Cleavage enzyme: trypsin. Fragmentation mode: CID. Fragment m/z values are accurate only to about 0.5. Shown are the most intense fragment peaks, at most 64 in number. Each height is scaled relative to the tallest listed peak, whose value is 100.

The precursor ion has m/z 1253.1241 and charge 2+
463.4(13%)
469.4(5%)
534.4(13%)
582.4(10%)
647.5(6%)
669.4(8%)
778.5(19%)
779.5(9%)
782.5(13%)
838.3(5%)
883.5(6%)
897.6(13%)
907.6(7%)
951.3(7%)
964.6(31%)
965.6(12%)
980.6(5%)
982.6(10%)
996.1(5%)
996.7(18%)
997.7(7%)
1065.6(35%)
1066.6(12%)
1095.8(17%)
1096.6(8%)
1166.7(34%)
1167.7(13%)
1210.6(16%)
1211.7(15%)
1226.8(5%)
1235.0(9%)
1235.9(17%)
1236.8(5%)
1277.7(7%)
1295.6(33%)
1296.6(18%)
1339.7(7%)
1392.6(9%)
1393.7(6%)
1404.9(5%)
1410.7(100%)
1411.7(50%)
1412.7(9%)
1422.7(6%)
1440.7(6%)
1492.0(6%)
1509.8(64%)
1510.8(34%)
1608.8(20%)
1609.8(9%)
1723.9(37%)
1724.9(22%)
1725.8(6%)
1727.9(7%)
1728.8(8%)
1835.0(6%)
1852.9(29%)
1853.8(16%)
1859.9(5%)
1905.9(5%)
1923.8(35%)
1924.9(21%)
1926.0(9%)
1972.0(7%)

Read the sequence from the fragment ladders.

A neutral mass of 2504.234 Da follows from the precursor at m/z 1253.1241 with charge 2+.

Stepping through the y ions from the C-terminus, beginning from water plus a proton (19.018):
y? 463.4: +444.4 = an unresolved gap
y? 534.4: +71.0 = A
y? 647.5: +113.1 = L/I
y? 778.5: +131.0 = M
y? 907.6: +129.1 = E
y? 964.6: +57.0 = G
y? 1065.6: +101.0 = T
y? 1166.7: +101.1 = T
y? 1295.6: +128.9 = E
y? 1410.7: +115.1 = D
y? 1509.8: +99.1 = V
y? 1608.8: +99.0 = V
y? 1723.9: +115.1 = D
y? 1852.9: +129.0 = E
y? 1923.8: +70.9 = A
The whole peptide (MH+) lies 581.4 above the last y ion, matching an unresolved gap

Reading from the N-terminal end, the b series starts at a proton (1.007):
b? 469.4: +468.4 = an unresolved gap
b? 582.4: +113.0 = L/I
b? 782.5: +200.1 = tentatively A + E, or C + P, or L/I + S, or T + V, order unknown
b? 897.6: +115.1 = D
b? 996.7: +99.1 = V
b? 1095.8: +99.1 = V
b? 1210.6: +114.8 = D
b? 1339.7: +129.1 = E
b? 1440.7: +101.0 = T
b? 1727.9: +287.2 = tentatively M + R, or T + W, order unknown
b? 1972.0: +244.1 = tentatively D + E, or F + P, or L/I + M, or M(+15.99) + P, order unknown

From these steps alone: <468.4>LAEDVVDETTGEMLA<444.4>. Each L may be isoleucine.

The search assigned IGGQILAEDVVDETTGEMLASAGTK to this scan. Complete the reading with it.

The gap of 468.4 is IGGQI, calculated 468.270.
The gap of 444.4 is SAGTK, calculated 444.233.
Total: 2504.232 Da calculated, 2504.234 Da from the precursor.

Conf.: 0.99
Peaks accounted for: y14+ (1410.7); y15+ (1509.8); y14+ isotope (1411.7); y17+ (1723.9); y19+ (1923.8); y11+ (1065.6); y12+ (1166.7); y15+ isotope (1510.8); y13+ (1295.6); y10+ (964.6); y18+ (1852.9); y17+ isotope (1724.9); y19+ isotope (1924.9); y16+ (1608.8); y8+ (778.5); y13+ isotope (1296.6); b10+ (996.7); b11+ (1095.8); y18+ isotope (1853.8); b12+ (1210.6); b9+ (897.6); y12+ isotope (1167.7); b8+ (782.5); y6+ (534.4); y5+ (463.4); y10+ isotope (965.6); y11+ isotope (1066.6); b6+ (582.4); y14-H2O+ (1392.6); y8+ isotope (779.5); y16+ isotope (1609.8); b11+ isotope (1096.6); b17+ isotope (1728.8); b13+ (1339.7); y13-H2O+ (1277.7); b17+ (1727.9); y9+ (907.6); b10+ isotope (997.7); b19+ (1972.0); b14+ (1440.7); y7+ (647.5); y18-H2O+ (1835.0); b14-H2O+ (1422.7); b5+ (469.4); y19-H2O+ (1905.9)